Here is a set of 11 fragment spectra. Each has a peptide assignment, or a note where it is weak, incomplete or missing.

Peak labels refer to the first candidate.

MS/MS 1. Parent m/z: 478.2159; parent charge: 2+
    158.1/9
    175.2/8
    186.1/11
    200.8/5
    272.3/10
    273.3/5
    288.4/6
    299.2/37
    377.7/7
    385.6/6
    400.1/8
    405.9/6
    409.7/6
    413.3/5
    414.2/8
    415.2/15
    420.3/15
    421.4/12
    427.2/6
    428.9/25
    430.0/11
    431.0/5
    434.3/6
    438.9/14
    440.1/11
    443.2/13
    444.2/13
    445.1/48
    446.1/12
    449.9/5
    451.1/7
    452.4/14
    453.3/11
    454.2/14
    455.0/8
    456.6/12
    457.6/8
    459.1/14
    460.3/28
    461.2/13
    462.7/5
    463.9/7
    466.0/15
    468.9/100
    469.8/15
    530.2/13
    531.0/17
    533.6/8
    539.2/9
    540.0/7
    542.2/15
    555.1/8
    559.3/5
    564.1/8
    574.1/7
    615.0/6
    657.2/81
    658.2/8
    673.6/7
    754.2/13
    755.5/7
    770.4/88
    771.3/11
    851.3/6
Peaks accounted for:
- 175.2: y1
- 288.4: y2
- 542.2: y4
- 657.2: y5
- 770.4: y6
- 385.6: y6 2+
- 186.1: b2
- 299.2: b3
- 414.2: b4
- 444.2: y4-H3PO4
- 559.3: y5-H3PO4
- 564.1: b5-NH3
- 158.1: a2 or y1-NH3
- 468.9: prec-H2O 2+
- 658.2: y5 13C
- 771.3: y6 13C
Best candidate: NALDS[+79.9663]SLR
Chance of being right: 55%
Competing matches: NALDSS[+79.9663]LR [35%]

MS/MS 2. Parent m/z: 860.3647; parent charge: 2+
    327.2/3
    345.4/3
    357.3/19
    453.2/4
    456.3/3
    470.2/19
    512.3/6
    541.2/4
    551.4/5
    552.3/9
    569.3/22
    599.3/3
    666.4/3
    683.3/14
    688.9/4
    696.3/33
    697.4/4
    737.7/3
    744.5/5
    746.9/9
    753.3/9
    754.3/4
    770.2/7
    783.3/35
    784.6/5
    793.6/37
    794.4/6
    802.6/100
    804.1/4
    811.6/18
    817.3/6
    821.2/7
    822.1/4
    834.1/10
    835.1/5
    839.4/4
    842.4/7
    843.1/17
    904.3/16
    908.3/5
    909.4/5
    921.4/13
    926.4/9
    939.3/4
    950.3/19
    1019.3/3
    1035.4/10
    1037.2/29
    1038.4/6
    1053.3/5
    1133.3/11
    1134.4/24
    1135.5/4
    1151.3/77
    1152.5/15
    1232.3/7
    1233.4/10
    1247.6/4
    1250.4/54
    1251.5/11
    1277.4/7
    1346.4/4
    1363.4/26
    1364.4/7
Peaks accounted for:
- 345.4: y3
- 512.3: y4
- 599.3: y5
- 696.3: y6
- 950.3: y8
- 1037.2: y9
- 1151.3: y10
- 1250.4: y11
- 1363.4: y12
- 746.9: y13 2+
- 357.3: b3
- 470.2: b4
- 569.3: b5
- 683.3: b6
- 770.2: b7
- 327.2: y3-H2O
- 939.3: y9-H3PO4
- 1019.3: y9-H2O
- 1053.3: y10-H3PO4
- 1133.3: y10-H2O
- 1134.4: y10-NH3
- 1232.3: y11-H2O
- 1233.4: y11-NH3
- 1346.4: y12-NH3
- 453.2: b4-NH3
- 551.4: b5-H2O
- 552.3: b5-NH3
- 666.4: b6-NH3
- 753.3: b7-NH3
- 839.4: b8-H2O
- 926.4: b9-H3PO4
- 1277.4: b12-H3PO4
- 541.2: a5
- 811.6: prec-H3PO4 2+
- 697.4: y6 13C
- 754.3: b7-NH3 13C
- 1038.4: y9 13C
- 1135.5: y10-NH3 13C
- 1251.5: y11 13C
- 1364.4: y12 13C
Best candidate: NLEIVNSSS[+79.9663]PSS[+79.9663]PTK
Chance of being right: 65%
Competing matches: NLEIVNSS[+79.9663]SPSS[+79.9663]PTK [25%]

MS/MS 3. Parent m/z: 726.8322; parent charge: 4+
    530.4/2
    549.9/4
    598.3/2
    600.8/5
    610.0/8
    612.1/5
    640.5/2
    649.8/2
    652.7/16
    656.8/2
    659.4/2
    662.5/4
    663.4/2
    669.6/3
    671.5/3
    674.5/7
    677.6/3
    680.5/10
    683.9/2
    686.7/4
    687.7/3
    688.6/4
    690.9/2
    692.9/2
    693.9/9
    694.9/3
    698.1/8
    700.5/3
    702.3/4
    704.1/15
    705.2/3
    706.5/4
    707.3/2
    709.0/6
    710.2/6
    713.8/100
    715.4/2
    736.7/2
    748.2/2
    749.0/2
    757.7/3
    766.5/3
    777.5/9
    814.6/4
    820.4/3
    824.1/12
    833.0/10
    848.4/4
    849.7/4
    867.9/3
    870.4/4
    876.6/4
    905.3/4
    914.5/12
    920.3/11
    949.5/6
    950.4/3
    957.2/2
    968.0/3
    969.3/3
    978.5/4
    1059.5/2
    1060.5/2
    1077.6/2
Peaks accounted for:
- 662.5: y6
- 777.5: y7
- 949.5: y9
- 1077.6: y10
- 833.0: b14 2+
- 914.5: b15 2+
- 824.1: b14-H2O 2+
- 652.7: b16 3+ or b12-H3PO4 2+
- 663.4: y6 13C
- 950.4: y9 13C
Best candidate: ERPRSPPTNS[+79.9663]LSM[+15.9949]DYQTADSESVLK
Chance of being right: 30%
Competing matches: ERPRSPPTNSLS[+79.9663]M[+15.9949]DYQTADSESVLK [25%]; ERPRS[+79.9663]PPTNSLSM[+15.9949]DYQTADSESVLK [25%]; ERPRSPPT[+79.9663]NSLSM[+15.9949]DYQTADSESVLK [10%]

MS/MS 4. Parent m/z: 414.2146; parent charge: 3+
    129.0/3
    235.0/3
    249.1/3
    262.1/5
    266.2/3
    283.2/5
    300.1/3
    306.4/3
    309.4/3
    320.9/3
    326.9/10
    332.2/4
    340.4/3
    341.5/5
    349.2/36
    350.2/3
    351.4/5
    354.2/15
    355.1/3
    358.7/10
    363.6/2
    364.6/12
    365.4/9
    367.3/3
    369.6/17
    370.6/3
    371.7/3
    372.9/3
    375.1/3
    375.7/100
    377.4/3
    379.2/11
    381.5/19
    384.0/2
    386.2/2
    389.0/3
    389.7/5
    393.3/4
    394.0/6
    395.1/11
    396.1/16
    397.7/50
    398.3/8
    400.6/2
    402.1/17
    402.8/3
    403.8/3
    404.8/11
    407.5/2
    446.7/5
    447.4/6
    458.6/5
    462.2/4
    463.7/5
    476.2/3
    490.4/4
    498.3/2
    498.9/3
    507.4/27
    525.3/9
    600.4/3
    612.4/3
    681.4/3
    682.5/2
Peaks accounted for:
- 262.1: y2
- 349.2: y3
- 462.2: y4
- 358.7: y6 2+
- 507.4: y9 2+
- 525.3: b5
- 612.4: b6
- 395.1: b4-NH3
- 681.4: b7-H3PO4
- 397.7: b8-H3PO4 2+
- 350.2: y3 13C
Best candidate: KVPSLSS[+79.9663]LSSR
Chance of being right: 90%
Competing matches: KVPSLS[+79.9663]SLSSR [5%]

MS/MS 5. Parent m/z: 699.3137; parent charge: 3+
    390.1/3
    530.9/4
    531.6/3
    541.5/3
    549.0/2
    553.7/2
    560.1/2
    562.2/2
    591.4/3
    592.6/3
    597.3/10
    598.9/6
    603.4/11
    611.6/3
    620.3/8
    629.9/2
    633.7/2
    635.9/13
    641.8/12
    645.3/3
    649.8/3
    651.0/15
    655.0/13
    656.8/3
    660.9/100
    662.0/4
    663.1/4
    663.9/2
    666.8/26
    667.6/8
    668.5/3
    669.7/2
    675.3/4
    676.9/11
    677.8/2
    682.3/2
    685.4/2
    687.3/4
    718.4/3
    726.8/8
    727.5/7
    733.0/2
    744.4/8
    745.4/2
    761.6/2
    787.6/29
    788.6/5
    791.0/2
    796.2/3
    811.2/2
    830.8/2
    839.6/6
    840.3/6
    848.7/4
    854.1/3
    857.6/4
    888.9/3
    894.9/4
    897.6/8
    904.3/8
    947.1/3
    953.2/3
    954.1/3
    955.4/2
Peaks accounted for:
- 645.3: y6
- 744.4: y7
- 857.6: y8
- 641.8: y17 3+
- 390.1: b3
- 676.9: b11 2+
- 651.0: b17 3+
- 897.6: b15 2+ or y16 2+
- 666.8: prec-H3PO4 3+
- 745.4: y7 13C
Best candidate: [+42.0106]-MESSS[+79.9663]PHHSHIVEVNVGK
Chance of being right: 65%
Competing matches: [+42.0106]-MESSSPHHS[+79.9663]HIVEVNVGK [25%]; [+42.0106]-MESS[+79.9663]SPHHSHIVEVNVGK [5%]

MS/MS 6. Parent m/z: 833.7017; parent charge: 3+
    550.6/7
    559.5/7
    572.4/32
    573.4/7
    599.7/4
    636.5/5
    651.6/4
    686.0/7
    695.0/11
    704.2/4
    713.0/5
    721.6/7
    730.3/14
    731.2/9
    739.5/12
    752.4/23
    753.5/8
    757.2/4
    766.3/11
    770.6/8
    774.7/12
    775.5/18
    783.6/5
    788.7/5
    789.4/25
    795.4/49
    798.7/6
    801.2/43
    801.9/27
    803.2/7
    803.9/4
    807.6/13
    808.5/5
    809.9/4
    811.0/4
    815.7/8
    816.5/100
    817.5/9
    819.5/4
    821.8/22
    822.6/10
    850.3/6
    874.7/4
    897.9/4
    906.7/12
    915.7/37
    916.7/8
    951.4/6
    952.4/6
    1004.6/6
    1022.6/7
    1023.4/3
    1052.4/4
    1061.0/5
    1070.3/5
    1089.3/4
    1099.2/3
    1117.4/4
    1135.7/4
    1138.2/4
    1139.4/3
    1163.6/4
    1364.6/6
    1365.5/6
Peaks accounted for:
- 572.4: y6
- 850.3: y8
- 951.4: y9
- 1022.6: y10
- 1364.6: y14
- 1138.2: y22 2+
- 1135.7: b10
- 739.5: b14 2+
- 774.7: b15 2+
- 1099.2: b21 2+
- 752.4: y8-H3PO4
- 695.0: b13-H2O 2+
- 730.3: b14-H2O 2+
- 816.5: b16-H2O 2+
- 915.7: b18-H3PO4 2+
- 766.3: b15-H2O 2+ or b15-NH3 2+
- 801.2: prec-H3PO4 3+
- 573.4: y6 13C
- 1023.4: y10 13C
- 1365.5: y14 13C
Best candidate: HSHHHHSSSTPSSAATPT[+79.9663]PTAGAR
Chance of being right: 65%
Competing matches: HSHHHHSSSTPSSAAT[+79.9663]PTPTAGAR [25%]

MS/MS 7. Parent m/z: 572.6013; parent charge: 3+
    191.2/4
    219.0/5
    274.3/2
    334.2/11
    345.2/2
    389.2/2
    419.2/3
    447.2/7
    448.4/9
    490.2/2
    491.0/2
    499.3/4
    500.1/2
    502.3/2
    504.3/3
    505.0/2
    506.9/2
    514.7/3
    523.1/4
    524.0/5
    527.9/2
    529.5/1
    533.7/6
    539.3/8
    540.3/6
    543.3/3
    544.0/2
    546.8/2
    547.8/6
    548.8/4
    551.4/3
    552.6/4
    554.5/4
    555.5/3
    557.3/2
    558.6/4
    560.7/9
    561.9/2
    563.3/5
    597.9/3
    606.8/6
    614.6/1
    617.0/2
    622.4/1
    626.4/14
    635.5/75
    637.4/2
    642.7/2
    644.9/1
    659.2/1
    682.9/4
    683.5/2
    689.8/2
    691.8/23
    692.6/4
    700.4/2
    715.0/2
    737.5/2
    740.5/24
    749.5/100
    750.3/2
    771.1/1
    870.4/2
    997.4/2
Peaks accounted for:
- 499.3: y9 2+
- 606.8: y11 2+
- 635.5: y12 2+
- 691.8: y13 2+
- 749.5: y14 2+
- 219.0: b2
- 334.2: b3
- 447.2: b4
- 504.3: b5
- 626.4: y12-H2O 2+
- 740.5: y14-H2O 2+
- 543.3: b11-H3PO4 2+
- 191.2: a2
Best candidate: AFDLGSKPEGT[+79.9663]STPTK
Chance of being right: 40%
Competing matches: AFDLGSKPEGTST[+79.9663]PTK [35%]; AFDLGSKPEGTS[+79.9663]TPTK [25%]

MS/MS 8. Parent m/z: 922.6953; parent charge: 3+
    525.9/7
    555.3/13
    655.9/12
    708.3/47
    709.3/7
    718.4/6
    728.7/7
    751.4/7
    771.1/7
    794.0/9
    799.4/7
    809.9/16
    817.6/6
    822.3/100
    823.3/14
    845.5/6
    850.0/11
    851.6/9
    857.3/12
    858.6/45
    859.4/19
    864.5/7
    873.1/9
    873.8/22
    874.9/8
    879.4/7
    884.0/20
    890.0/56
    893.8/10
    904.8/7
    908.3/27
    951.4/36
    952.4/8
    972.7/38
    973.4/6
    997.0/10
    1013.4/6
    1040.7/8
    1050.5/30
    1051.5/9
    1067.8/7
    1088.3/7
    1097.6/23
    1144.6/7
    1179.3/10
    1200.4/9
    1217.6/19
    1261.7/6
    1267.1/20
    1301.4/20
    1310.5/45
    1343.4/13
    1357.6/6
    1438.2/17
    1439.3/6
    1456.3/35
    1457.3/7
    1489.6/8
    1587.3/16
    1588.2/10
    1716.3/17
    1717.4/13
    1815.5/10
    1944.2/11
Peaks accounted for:
- 708.3: y6
- 822.3: y7
- 951.4: y8
- 1050.5: y9
- 525.9: y9 2+
- 1179.3: y10
- 655.9: y11 2+
- 1097.6: y18 2+
- 1343.4: b11
- 1456.3: b12
- 728.7: b12 2+
- 1587.3: b13
- 794.0: b13 2+
- 1716.3: b14
- 858.6: b14 2+
- 1815.5: b15
- 908.3: b15 2+
- 972.7: b16 2+
- 1217.6: b20 2+
- 1267.1: b21 2+
- 1088.3: y18-H2O 2+
- 771.1: b7-H3PO4
- 1489.6: b13-H3PO4
- 809.9: b14-H3PO4 2+
- 850.0: b14-H2O 2+
- 1261.7: b22-H3PO4 2+
- 1301.4: b22-H2O 2+
- 1200.4: a10
- 1310.5: y11 or b22 2+
- 890.0: prec-H3PO4 3+
- 709.3: y6 13C
- 823.3: y7 13C
- 952.4: y8 13C
- 1051.5: y9 13C
- 1457.3: b12 13C
- 1588.2: b13 13C
- 1717.4: b14 13C
Best candidate: ETENVES[+79.9663]EDDDIMEVENPMM[+15.9949]VSK
Chance of being right: 45%
Competing matches: ETENVES[+79.9663]EDDDIMEVENPM[+15.9949]MVSK [40%]; ET[+79.9663]ENVESEDDDIMEVENPM[+15.9949]MVSK [5%]

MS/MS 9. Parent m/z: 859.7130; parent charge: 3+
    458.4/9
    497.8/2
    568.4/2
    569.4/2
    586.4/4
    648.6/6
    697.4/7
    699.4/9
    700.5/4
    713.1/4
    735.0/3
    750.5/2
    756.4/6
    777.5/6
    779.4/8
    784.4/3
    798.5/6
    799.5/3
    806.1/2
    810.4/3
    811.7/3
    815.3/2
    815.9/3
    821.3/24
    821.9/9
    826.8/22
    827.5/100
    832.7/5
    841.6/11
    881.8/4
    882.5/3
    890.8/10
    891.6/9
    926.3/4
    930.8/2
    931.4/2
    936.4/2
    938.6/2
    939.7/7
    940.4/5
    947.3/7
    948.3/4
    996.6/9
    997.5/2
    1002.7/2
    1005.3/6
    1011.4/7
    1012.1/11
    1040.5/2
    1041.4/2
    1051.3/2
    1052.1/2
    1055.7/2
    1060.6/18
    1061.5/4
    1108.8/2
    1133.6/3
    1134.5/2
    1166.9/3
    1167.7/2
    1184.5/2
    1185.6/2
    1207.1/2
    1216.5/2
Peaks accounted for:
- 458.4: y4
- 586.4: y5
- 699.4: y6
- 798.5: y7
- 1055.7: y9
- 936.4: y16 2+
- 1040.5: y18 2+
- 1133.6: y19 2+
- 821.3: b7
- 697.4: b12 2+
- 996.6: b17 2+
- 1060.6: b18 2+
- 497.8: b9-H3PO4 2+
- 777.5: b14-H3PO4 2+
- 841.6: b15-H3PO4 2+
- 947.3: b17-H3PO4 2+
- 1011.4: b18-H3PO4 2+
- 890.8: b15 2+ or b16-H3PO4 2+
- 827.5: prec-H3PO4 3+
- 700.5: y6 13C
- 799.5: y7 13C
Best candidate: SGS[+79.9663]WAHDRDEGDEEQVLQPTIK
Chance of being right: 60%
Competing matches: S[+79.9663]GSWAHDRDEGDEEQVLQPTIK [40%]

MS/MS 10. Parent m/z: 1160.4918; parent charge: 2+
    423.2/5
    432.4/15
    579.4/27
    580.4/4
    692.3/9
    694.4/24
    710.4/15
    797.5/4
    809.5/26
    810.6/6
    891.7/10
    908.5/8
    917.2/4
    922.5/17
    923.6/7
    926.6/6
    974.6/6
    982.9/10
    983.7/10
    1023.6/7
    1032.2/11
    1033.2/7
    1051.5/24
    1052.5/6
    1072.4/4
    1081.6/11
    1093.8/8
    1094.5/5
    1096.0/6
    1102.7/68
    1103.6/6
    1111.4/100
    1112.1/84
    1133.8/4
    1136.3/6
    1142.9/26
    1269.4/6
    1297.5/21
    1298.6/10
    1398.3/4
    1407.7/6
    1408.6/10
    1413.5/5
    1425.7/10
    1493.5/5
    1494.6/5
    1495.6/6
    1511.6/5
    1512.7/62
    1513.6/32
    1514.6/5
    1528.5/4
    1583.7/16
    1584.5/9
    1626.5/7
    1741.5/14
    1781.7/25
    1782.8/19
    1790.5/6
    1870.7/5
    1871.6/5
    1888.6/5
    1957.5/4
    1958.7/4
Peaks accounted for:
- 432.4: y4
- 579.4: y5
- 694.4: y6
- 809.5: y7
- 922.5: y8
- 1051.5: y9
- 1297.5: y11
- 1425.7: y12
- 1512.7: y13
- 1583.7: y14
- 1781.7: y16
- 891.7: y16 2+
- 1081.6: y19 2+
- 1269.4: b12
- 1511.6: b14
- 1626.5: b15
- 1888.6: b17
- 1407.7: y12-H2O
- 1408.6: y12-NH3
- 1495.6: y13-NH3
- 982.9: y18-H3PO4 2+
- 1072.4: y19-H2O 2+
- 710.4: b8-H3PO4
- 797.5: b9-H3PO4
- 1413.5: b14-H3PO4
- 1493.5: b14-H2O
- 1528.5: b15-H3PO4
- 1870.7: b17-H2O
- 1032.2: y18 2+ or y19-H3PO4 2+
- 1111.4: prec-H3PO4 2+
- 580.4: y5 13C
- 810.6: y7 13C
- 923.6: y8 13C
- 1052.5: y9 13C
- 1298.6: y11 13C
- 1513.6: y13 13C
- 1584.5: y14 13C
- 1782.8: y16 13C
- 1871.6: b17-H2O 13C
Best candidate: ASVNS[+79.9663]PTASQMDELDDFSIGR
Chance of being right: 98%

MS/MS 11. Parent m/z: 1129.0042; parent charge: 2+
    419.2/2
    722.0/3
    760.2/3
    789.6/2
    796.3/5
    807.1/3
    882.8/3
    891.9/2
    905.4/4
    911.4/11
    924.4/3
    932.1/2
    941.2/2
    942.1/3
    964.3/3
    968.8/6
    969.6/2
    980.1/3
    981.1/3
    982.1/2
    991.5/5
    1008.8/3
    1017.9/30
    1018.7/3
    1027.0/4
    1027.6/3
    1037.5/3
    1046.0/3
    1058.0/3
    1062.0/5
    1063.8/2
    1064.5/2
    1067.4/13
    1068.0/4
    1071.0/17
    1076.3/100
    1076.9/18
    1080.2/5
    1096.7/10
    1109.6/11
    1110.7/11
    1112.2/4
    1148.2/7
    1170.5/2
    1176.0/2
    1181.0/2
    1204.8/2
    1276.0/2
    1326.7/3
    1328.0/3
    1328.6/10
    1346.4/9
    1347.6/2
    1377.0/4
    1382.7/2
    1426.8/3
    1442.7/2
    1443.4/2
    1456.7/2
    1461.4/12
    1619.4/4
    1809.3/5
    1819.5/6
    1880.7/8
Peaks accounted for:
- 1148.2: y11
- 1346.4: y13
- 1461.4: y14
- 1619.4: y16
- 1819.5: y18
- 796.3: b9
- 911.4: b10
- 1109.6: b12
- 1880.7: b19
- 964.3: y10-NH3
- 1456.7: b15-H2O
- 1347.6: y13 13C
Best candidate: VGPAISLSADPTS[+79.9663]PTS[+79.9663]PAATAVS
Chance of being right: 85%
Competing matches: VGPAISLSADPTS[+79.9663]PT[+79.9663]SPAATAVS [10%]

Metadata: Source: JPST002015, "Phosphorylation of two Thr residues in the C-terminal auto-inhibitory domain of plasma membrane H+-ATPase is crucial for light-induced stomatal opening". The origin of the sample is Arabidopsis thaliana. Protein cleavage by trypsin. Data acquired on LTQ Orbitrap. Fragment tolerance: 0.5 m/z.